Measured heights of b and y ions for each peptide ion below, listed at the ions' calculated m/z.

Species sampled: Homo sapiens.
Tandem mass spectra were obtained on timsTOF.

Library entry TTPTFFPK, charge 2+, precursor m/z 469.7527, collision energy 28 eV
```
m/z = 837.451 intensity = 9 assignment = y(7)
m/z = 736.403 intensity = 100 assignment = y(6)
m/z = 639.350 intensity = 64 assignment = y(5)
m/z = 538.302 intensity = 88 assignment = y(4)
m/z = 391.234 intensity = 100 assignment = y(3)
m/z = 244.166 intensity = 19 assignment = y(2)
```

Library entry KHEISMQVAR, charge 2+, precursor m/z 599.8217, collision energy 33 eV
```
m/z = 1070.541 intensity = 53 assignment = y(9)
m/z = 933.482 intensity = 38 assignment = y(8)
m/z = 804.440 intensity = 91 assignment = y(7)
m/z = 691.356 intensity = 62 assignment = y(6)
m/z = 604.324 intensity = 45 assignment = y(5)
m/z = 508.288 intensity = 47 assignment = b(4)
m/z = 473.283 intensity = 100 assignment = y(4)
m/z = 345.224 intensity = 82 assignment = y(3)
m/z = 266.161 intensity = 49 assignment = b(2)
m/z = 246.156 intensity = 48 assignment = y(2)
```

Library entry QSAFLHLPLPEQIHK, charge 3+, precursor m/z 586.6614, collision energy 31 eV
```
m/z = 1074.631 intensity = 50 assignment = y(9)
m/z = 961.547 intensity = 28 assignment = y(8)
m/z = 864.494 intensity = 65 assignment = y(7)
m/z = 815.459 intensity = 71 assignment = y(14)(2+)
m/z = 771.943 intensity = 68 assignment = y(13)(2+)
m/z = 751.410 intensity = 68 assignment = y(6)
m/z = 684.346 intensity = 6 assignment = b(6)
m/z = 654.357 intensity = 19 assignment = y(5)
m/z = 606.348 intensity = 68 assignment = y(10)(2+)
m/z = 525.314 intensity = 65 assignment = y(4)
m/z = 399.219 intensity = 16 assignment = b(7)(2+)
m/z = 397.256 intensity = 58 assignment = y(3)
m/z = 376.208 intensity = 100 assignment = y(6)(2+)
m/z = 284.172 intensity = 47 assignment = y(2)
```

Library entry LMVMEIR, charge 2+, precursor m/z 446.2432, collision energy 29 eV
```
m/z = 778.395 intensity = 43 assignment = y(6)
m/z = 647.354 intensity = 100 assignment = y(5)
m/z = 548.286 intensity = 98 assignment = y(4)
m/z = 417.246 intensity = 28 assignment = y(3)
m/z = 344.200 intensity = 29 assignment = b(3)
m/z = 288.203 intensity = 50 assignment = y(2)
m/z = 245.132 intensity = 20 assignment = b(2)
```